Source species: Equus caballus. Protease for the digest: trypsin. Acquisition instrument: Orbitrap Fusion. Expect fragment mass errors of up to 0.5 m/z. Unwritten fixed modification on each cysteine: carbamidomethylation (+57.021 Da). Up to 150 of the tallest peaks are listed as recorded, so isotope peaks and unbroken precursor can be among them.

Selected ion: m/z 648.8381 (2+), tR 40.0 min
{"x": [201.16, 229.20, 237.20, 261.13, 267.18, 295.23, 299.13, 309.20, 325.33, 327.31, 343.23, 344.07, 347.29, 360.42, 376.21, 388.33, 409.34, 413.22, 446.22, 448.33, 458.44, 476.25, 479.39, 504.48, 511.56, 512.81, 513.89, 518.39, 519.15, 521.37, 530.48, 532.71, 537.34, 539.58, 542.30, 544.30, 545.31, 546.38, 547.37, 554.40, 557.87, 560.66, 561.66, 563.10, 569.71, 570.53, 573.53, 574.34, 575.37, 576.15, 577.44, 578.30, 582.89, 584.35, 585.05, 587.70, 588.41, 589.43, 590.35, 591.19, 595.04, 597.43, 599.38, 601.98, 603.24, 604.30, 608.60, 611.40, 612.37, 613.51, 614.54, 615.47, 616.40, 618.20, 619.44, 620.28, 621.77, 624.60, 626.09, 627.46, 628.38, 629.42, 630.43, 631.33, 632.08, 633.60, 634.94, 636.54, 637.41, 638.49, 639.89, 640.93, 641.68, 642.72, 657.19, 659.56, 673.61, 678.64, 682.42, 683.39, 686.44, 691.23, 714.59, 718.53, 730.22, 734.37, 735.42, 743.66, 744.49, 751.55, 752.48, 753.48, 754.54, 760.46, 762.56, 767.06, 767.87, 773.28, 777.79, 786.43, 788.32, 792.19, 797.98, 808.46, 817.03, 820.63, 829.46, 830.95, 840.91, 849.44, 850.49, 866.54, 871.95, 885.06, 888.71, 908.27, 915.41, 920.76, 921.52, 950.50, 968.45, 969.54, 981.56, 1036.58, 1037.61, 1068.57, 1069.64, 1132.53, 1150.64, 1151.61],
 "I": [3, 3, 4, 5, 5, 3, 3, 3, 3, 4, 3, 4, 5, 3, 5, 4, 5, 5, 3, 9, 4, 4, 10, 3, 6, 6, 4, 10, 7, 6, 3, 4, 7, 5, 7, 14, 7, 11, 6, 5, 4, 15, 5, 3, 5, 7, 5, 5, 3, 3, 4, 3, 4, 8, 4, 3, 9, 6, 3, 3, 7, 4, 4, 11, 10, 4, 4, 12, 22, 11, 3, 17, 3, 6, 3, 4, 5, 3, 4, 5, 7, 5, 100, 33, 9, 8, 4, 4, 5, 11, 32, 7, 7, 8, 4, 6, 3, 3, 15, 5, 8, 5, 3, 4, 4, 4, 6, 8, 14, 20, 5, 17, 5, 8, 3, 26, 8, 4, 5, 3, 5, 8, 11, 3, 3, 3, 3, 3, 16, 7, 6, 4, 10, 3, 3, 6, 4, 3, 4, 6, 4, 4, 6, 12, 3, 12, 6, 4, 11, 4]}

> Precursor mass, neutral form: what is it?
Taking the proton mass 1.00728 off the m/z and then multiplying by 2 gives 1295.662 Da.

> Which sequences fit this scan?
DLSDLAAYTSLK
How sure: 0.99

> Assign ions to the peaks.
639.89 = p-H2O++, 615.47 = b6, 753.48 = y7, 682.42 = y6, 544.30 = b5, 1068.57 = y10, 611.40 = y5, 1150.64 = b11, 448.33 = y4, 686.44 = b7, 849.44 = b8, 950.50 = b9, 1069.64 = y10 13C, 981.56 = y9, 735.42 = y7-H2O, 754.54 = y7 13C, 683.39 = y6 13C, 413.22 = b4-H2O, 347.29 = y3, 866.54 = y8, 1151.61 = b11 13C, 201.16 = a2, 229.20 = b2, 616.40 = b6 13C

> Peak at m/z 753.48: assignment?
mz=753.48; ion=y7; description=the last 7 residues (AAYTSLK), charge 1+

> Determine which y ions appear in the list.
y3, y4, y5, y6, y7, y8, y9 and y10.

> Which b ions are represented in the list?
b2, b5, b6, b7, b8, b9 and b11.